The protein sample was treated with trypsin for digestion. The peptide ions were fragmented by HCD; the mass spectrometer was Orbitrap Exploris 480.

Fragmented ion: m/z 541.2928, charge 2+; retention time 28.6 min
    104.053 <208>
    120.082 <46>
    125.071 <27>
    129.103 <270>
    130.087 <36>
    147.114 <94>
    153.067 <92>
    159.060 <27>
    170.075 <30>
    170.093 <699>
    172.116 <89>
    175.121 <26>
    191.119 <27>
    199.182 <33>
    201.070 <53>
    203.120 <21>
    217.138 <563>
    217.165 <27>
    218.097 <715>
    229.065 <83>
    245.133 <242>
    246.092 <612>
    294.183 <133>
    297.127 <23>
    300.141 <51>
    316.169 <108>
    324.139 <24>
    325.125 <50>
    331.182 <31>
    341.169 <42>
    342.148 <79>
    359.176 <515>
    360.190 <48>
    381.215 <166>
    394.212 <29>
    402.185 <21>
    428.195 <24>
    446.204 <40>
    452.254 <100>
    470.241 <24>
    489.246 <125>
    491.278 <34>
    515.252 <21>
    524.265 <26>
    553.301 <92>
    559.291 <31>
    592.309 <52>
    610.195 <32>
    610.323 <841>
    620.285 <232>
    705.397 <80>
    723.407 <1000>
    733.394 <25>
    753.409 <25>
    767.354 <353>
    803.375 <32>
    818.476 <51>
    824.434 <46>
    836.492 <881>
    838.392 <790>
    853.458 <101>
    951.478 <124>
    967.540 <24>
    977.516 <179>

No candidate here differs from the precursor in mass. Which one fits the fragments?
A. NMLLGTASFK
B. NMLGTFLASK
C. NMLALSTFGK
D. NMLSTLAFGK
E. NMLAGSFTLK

Chosen: A (NMLLGTASFK).

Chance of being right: 99%
Assigned peaks: 723.407: y7 | 836.492: y8 | 610.323: y6 | 218.097: a2 | 246.092: b2 | 359.176: b3 | 129.103: y1-H2O | 104.053: Imm-M | 381.215: y3 | 294.183: y2 | 452.254: y4 | 147.114: y1 | 553.301: y5 | 229.065: b2-NH3 | 705.397: y7-H2O | 342.148: b3-NH3 | 592.309: y6-H2O | 818.476: y8-H2O | 120.082: Imm-F | 341.169: b3-H2O | 130.087: y1-NH3 | 331.182: a3 | 967.540: y9
Probably mixed in: MLAFMEQGR (2+), giving 175.121: y1 | 245.133: b2 | 316.169: b3 | 489.246: y4 | 620.285: y5 | 767.354: y6 | 838.392: y7 | 951.478: y8